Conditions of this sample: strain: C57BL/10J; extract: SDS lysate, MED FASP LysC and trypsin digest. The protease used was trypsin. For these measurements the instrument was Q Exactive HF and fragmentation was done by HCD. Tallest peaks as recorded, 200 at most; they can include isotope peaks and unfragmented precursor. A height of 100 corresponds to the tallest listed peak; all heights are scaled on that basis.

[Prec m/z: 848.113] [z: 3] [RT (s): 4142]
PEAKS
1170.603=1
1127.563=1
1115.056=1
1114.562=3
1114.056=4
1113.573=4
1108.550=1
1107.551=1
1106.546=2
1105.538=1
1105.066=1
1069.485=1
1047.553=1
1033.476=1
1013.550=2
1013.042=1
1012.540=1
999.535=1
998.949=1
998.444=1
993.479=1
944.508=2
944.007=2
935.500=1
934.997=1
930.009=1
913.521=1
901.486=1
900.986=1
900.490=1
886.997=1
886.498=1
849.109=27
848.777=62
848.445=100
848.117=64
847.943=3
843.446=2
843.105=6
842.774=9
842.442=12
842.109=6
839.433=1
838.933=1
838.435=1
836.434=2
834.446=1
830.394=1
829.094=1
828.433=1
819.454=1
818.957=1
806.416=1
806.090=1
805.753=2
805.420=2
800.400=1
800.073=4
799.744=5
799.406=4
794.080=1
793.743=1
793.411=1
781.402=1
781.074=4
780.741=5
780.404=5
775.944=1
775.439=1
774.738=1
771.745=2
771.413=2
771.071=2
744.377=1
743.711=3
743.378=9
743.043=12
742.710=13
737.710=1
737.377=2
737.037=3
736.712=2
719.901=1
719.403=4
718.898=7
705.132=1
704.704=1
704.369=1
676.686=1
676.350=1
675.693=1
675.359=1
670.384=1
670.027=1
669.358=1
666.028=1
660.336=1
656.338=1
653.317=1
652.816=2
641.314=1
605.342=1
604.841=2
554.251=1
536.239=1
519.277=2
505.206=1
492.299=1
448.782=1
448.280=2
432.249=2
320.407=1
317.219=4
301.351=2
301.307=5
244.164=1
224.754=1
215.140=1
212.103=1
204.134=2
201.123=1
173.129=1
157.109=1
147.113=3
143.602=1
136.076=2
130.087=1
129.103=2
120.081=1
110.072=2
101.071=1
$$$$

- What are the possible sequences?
  RLLGLRGESPELDLSYSHSDLGK
Posterior probability: 99%
Lower-ranked matches: none

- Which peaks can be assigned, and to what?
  {"110.072": "H immonium", "129.103": "y1-H2O", "130.087": "y1-NH3", "136.076": "Y immonium", "147.113": "y1", "173.129": "LS-CO internal", "201.123": "LS internal", "204.134": "y2", "317.219": "y3", "432.249": "y4", "448.280": "b8++", "448.782": "b8++ M+1", "519.277": "y5", "604.841": "b11++", "605.342": "b11++ M+1", "656.338": "y6", "718.898": "b13++", "719.403": "b13++ M+1", "719.901": "b13++ M+2", "775.439": "b14++", "775.944": "b14++ M+1", "818.957": "b15++", "819.454": "b15++ M+1", "842.109": "precursor-H2O+++", "842.442": "precursor-NH3+++", "842.774": "precursor-NH3+++ M+1", "843.105": "precursor-NH3+++ M+2", "843.446": "precursor-NH3+++ M+3", "848.117": "precursor+++", "848.445": "precursor+++ M+1", "848.777": "precursor+++ M+2", "849.109": "precursor+++ M+3", "900.490": "b16++", "900.986": "b16++ M+1", "901.486": "b16++ M+2", "934.997": "b17-H2O++", "935.500": "b17-H2O++ M+1", "944.007": "b17++", "944.508": "b17++ M+1", "993.479": "y9", "1012.540": "b18++", "1013.042": "b18++ M+1", "1013.550": "b18++ M+2", "1047.553": "b19-NH3++", "1105.066": "b20-NH3++", "1106.546": "y10", "1107.551": "y10 M+1", "1108.550": "y10 M+2", "1113.573": "b20++"}

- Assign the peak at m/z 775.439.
  You are looking at b14++ at m/z 775.439, which corresponds to the first 14 residues (RLLGLRGESPELDL), charge 2+.

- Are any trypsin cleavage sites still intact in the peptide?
  2 left uncut: after R1 and R6.